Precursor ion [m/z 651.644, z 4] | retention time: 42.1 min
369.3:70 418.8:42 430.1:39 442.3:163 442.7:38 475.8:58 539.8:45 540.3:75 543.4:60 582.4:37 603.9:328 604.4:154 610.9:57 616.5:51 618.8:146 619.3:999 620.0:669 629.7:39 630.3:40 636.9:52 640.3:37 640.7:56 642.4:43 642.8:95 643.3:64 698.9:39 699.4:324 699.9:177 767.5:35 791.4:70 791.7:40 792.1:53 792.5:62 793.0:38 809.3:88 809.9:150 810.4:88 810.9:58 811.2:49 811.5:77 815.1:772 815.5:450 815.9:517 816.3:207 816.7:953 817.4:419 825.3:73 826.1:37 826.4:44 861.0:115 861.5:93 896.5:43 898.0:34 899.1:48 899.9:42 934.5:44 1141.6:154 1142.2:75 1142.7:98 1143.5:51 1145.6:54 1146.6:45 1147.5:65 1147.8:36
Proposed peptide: (tmtpro)-K(tmtpro)VNQQPNTSDK(tmtpro)K(tmtpro) 90%
Modifications: a TMTpro tag on the N-terminus, a TMTpro tag on K1, a TMTpro tag on K11 and a TMTpro tag on K12
Bonds covered: 2 of 11
Observed mass: 2602.547 Da
Stretches of unproven order: K1-Q5, P6-D10
Ion assignments: 442.3 -> y2^2, 699.4 -> y7^2, 603.9 -> b5^2, 861.0 -> b10^2

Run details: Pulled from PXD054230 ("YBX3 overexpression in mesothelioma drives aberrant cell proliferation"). Species: Homo sapiens. Sample details: material: cultured cells; mixed conditions: mesothelioma patient-derived cell lines 7T, 8T, 13T and healthy primary control cells. Proteolysis was carried out with trypsin. MS2 spectra: CID, acquired on Orbitrap Fusion Lumos. Fragment tolerance: 0.5 m/z.